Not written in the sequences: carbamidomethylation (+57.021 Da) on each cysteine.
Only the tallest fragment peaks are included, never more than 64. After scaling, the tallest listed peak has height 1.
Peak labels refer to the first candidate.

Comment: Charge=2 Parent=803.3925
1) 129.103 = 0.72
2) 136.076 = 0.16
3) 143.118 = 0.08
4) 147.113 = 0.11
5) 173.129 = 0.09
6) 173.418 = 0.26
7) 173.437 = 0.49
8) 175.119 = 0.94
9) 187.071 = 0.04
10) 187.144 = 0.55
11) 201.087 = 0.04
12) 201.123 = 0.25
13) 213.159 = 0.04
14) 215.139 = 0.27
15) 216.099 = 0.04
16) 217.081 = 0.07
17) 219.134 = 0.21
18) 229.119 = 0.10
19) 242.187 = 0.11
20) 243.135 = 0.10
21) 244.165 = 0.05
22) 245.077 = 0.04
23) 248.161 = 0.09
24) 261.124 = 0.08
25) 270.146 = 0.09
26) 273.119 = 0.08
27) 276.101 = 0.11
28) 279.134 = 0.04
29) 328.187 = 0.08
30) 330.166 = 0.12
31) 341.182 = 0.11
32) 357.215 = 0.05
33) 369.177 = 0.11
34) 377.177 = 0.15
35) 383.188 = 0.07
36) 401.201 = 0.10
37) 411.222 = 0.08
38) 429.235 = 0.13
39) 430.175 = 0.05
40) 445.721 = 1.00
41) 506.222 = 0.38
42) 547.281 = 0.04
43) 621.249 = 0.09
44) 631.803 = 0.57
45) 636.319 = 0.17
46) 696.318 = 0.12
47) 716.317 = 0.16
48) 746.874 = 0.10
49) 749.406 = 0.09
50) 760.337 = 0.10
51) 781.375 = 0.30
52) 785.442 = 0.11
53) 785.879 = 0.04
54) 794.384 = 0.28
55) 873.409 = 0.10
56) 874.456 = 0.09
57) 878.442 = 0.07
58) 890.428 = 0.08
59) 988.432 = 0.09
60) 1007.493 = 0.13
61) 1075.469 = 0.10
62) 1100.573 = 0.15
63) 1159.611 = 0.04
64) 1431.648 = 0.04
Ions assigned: y1 +R at 175.119, y3 +SD at 377.177, y4 +E at 506.222, y5 +D at 621.249, y7 +IR at 890.428, y7 2+ at 445.721, y11 2+ at 631.803, y12 2+ +E at 696.318, b2 +TL at 215.139, b4 +EG at 401.201, b10 at 1100.573, b13 +ESD at 1431.648, y2-NH3 at 273.119, y7-NH3 at 873.409, y8-NH3 at 988.432, y9-NH3 at 1075.469, b4-H2O at 383.188, a2 at 187.144, prec-H2O 2+ at 794.384, int IS-CO at 173.129, int EG at 187.071, int IS at 201.123, int ES at 217.081, int DI at 229.119, int LE at 243.135, int DE at 245.077, int ISDI at 429.235
Matches: {"TLEGISDIRDESDR": "almost certain"}
Modifications: none
Calculated mass: 1604.7642 Da
Measured neutral mass: 1604.770 Da
Residues whose order the peaks leave open: T1-L2, I5-D7, I8-R9, S12-D13

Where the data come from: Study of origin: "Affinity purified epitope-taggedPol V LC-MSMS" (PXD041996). The specimen is from Arabidopsis thaliana. Recorded for this sample: strain: T87 cell line; material: cultured cells; genotype: stably expressing 3xFLAG-10xHis-NRPE1 and GFP; extract: anti-FLAG affinity purified Pol V complex; medium: JPL3 medium. Digestion protease: trypsin. Measured on Q Exactive (HCD).